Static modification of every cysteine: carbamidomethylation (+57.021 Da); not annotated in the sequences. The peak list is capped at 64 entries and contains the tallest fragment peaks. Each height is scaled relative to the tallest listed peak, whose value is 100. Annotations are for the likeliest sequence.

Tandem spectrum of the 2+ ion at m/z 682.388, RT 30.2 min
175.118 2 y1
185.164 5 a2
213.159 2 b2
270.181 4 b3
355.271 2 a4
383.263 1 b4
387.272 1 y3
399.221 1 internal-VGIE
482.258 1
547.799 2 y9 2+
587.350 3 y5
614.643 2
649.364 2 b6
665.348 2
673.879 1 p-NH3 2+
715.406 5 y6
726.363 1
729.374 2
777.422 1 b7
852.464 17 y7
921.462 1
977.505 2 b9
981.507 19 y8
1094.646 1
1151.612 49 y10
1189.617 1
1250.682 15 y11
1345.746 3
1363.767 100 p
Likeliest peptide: IVGIEHQAELVR, secure
Matched intensity: 94% | Bonds covered: 9 of 11 | Organism: Drosophila melanogaster | Residues the ladder does not order: A8-E9, L10-V11

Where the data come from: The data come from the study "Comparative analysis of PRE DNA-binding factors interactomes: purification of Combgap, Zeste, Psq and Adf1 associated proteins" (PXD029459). The sample derives from Drosophila melanogaster. Recorded for this sample: strain: S2 cells; material: nuclear extract; extract: immunoprecipitation eluate. Enzyme used for proteolysis: trypsin. MS instrument: Orbitrap Fusion Lumos.